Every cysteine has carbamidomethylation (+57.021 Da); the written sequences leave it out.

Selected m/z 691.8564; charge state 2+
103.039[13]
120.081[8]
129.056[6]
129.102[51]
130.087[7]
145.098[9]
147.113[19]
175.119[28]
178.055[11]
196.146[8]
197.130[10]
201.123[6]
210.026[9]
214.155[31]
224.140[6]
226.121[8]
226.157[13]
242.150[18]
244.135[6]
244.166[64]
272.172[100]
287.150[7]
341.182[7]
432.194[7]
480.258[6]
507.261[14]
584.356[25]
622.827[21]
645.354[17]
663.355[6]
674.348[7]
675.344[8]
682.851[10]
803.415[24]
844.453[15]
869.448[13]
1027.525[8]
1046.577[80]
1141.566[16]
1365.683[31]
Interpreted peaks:
147.11,y1+ +K
244.17,y2+ +P
645.35,y6+
869.45,y8+ +SH
1027.53,y10+ +SA
1141.57,y11+ +N
242.15,b2+ +QI
129.10,y1-H2O+
130.09,y1-NH3+
226.16,y2-H2O+
341.18,y3-NH3+
224.14,b2-H2O+
214.16,a2+
682.85,p-H2O++
Hits:
1. QINSASHSLSNPK | confident
Modified residues: none
Calculated monoisotopic mass: 1381.6950 Da
Mass error: +2.4 ppm
Share of listed intensity explained: 37%
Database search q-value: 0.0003
Protein: Serine/threonine-protein kinase STE20 (STE20, Q03497)
Position in protein: 221-233
Observed mass: 1381.698 Da

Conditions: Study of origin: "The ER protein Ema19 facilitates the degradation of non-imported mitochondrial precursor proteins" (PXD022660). The study's record names Chlamydomonas reinhardtii and Saccharomyces cerevisiae. Yeast grown in full glucose medium, glass-bead lysis, GFP-Trap pull-down, on-bead trypsin digest, C18 stage tips; 30 cm C18 column, 90 min gradient, Q Exactive HF, data-dependent top15 HCD. The sample: material: cell lysate; medium: full medium with 2% glucose; extract: GFP-Trap co-immunoprecipitation, on-bead tryptic digest. Peptides were produced with trypsin as the protease. Run on Q Exactive HF. Where isotope peaks gave a fragment's charge, it was converted to its singly charged m/z.